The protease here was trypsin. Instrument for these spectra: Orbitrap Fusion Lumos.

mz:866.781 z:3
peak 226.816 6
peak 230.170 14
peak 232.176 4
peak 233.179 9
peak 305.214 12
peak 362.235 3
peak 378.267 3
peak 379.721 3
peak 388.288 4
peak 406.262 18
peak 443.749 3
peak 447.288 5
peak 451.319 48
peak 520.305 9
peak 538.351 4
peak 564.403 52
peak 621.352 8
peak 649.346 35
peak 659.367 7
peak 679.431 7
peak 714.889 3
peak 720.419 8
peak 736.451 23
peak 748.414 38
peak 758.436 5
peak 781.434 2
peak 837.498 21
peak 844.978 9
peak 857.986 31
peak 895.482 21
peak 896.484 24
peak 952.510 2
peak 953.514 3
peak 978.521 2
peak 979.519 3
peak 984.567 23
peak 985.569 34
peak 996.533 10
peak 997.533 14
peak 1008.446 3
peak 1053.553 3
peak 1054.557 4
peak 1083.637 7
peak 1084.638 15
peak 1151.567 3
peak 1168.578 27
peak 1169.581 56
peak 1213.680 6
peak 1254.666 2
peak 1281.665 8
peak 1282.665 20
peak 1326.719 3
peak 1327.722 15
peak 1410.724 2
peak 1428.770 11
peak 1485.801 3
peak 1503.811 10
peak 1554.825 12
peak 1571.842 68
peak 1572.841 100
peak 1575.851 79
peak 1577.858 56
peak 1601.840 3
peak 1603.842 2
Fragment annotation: 451.319: y(1); 895.482: y(5); 305.214: whole tag; 659.367: b(4); 447.288: b(2); 758.436: b(5); 538.351: y(2); 781.434: y(4)
Candidate peptides:
1. [TMTpro]-AAPDVQLLM[Oxidation]NDSQNDQSK[TMTpro] (fairly confident)
Mods: a TMTpro tag on the N-terminus, oxidation on M9 and a TMTpro tag on K18; Formula: C96[13C]14H182N26[15N]4O39S; Share of listed intensity explained: 10%; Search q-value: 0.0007; Observed mass: 2597.321 Da
Probably co-isolated: [TMTpro]-TNEVFTGDIK[TMTpro] (2+), giving 520.305: b(2); 564.403: y(2); 649.346: b(3); 679.431: y(3); 736.451: y(4); 748.414: b(4); 837.498: y(5); 984.567: y(6); 996.533: b(6); 1053.553: b(7); 1083.637: y(7); 1168.578: b(8); 1281.665: b(9); 1326.719: y(9)